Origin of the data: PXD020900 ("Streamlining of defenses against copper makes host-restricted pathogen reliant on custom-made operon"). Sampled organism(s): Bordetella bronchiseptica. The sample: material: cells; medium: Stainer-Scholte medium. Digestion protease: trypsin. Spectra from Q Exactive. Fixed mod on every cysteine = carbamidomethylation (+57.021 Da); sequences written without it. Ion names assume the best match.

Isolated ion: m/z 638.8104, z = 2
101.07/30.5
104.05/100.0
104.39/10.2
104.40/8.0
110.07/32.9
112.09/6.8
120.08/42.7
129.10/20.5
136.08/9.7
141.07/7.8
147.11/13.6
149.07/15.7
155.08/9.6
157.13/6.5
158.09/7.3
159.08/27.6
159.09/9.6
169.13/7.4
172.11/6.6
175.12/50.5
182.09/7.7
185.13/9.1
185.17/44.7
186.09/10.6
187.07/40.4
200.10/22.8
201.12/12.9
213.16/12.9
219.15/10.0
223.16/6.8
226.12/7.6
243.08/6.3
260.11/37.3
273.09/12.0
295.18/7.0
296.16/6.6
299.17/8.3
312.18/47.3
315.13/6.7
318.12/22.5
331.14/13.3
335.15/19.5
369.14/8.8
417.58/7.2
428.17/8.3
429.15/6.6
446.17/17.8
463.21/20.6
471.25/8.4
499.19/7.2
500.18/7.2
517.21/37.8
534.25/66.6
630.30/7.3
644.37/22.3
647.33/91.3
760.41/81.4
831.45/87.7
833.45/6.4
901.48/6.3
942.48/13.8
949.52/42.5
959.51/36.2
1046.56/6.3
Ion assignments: 175.12 [y1] | 335.15 [y2] | 463.21 [y3] | 534.25 [y4] | 647.33 [y5] | 760.41 [y6] | 831.45 [y7] | 959.51 [y8] | 187.07 [b2] | 446.17 [b4] | 517.21 [b5] | 630.30 [b6] | 942.48 [b9] | 158.09 [y1-NH3] | 499.19 [b5-H2O] | 500.18 [b5-NH3] | 159.08 [a2] | 157.13 [internal AI-CO] | 172.11 [internal QA-CO] | 185.13 [internal AI] | 200.10 [internal QA] | 260.11 [internal MQ] | 331.14 [internal AMQ] | 101.07 [Imm-Q] | 104.05 [Imm-M] | 112.09 [Imm-R-NH3]
Rank 1: DAMQAILAQCR
Est. probability: 0.99
Competing matches: none
Chemical formula: C51H89N17O17S2 | Explained intensity: 61% | Bonds covered: 9 of 10 | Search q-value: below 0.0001 | Protein match: 8-oxo-dGTP diphosphatase (L490_4251, A0ABR4RJP6) | Stretches of unproven order: D1-A2